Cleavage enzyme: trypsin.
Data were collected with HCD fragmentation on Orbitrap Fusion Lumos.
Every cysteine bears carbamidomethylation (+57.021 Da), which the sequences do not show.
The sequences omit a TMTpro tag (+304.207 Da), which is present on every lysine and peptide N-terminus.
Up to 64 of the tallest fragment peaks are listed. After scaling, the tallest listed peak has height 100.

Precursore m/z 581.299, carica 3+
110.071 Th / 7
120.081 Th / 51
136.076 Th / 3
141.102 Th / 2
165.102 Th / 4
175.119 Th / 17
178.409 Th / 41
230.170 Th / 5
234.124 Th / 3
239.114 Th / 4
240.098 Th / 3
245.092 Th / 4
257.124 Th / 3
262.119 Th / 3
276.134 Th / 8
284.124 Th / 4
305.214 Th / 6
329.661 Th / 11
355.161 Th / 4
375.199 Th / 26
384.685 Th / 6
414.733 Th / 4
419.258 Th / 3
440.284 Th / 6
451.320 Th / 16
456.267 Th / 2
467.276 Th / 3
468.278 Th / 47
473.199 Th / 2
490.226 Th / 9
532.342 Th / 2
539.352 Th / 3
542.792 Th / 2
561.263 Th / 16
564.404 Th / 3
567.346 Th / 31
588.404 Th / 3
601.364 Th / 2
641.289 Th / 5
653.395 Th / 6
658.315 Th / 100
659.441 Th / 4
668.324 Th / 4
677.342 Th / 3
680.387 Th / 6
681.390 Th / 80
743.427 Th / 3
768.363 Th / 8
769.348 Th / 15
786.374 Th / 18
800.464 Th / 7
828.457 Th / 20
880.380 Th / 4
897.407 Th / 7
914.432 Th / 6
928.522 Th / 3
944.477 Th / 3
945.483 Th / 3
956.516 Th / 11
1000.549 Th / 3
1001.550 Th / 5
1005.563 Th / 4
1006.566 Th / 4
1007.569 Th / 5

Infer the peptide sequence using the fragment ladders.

For precursor m/z 581.299 and charge 3+: neutral mass 1740.875 Da.

For the y series, read from the C-terminus and start from water plus a proton (19.018):
y1 175.119: +156.101 = R
y3 375.199: +200.080 = a gap that fits A + E (order open)
y4 490.226: +115.027 = D
y5 561.263: +71.037 = A
y6 658.315: +97.052 = P
y7 786.374: +128.059 = Q
y8 914.432: +128.058 = Q
Remainder from the last y ion to MH+: 827.45 = a stretch that the mass alone does not identify

b series, read from the N-terminus, beginning at a proton (1.007):
b1 468.278: +467.271 = Y with the terminal +304.21
b2 567.346: +99.068 = V
b3 681.390: +114.044 = N
b4 828.457: +147.067 = F
b5 956.516: +128.059 = Q

Partial sequence: YVNFQQPAD<gap 200.080>R.

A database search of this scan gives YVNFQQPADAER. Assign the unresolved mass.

Gap 200.080 -> AE (200.080)
Its calculated mass is 1740.876 Da, and the precursor gives 1740.875.

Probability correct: 99%
Annotation: y1 (175.12) | y3 (375.20) | y4 (490.23) | y5 (561.26) | y6 (658.32) | y6²⁺ (329.66) | y7 (786.37) | y8 (914.43) | b1 (468.28) | b2 (567.35) | b3 (681.39) | b4 (828.46) | b5 (956.52) | y4-NH3 (473.20) | y6-NH3 (641.29) | y7-H2O (768.36) | y7-NH3 (769.35) | y7-H2O²⁺ (384.69) | y8-NH3 (897.41) | a1 (440.28) | a2 (539.35) | a3 (653.40) | a4 (800.46) | a5 (928.52) | internal NF-CO (234.12) | internal QQ (257.12) | internal NF (262.12) | internal FQ (276.13) | internal PAD (284.12) | internal PADA (355.16) | imm. F (120.08) | imm. Y (136.08) | tag ion (305.21)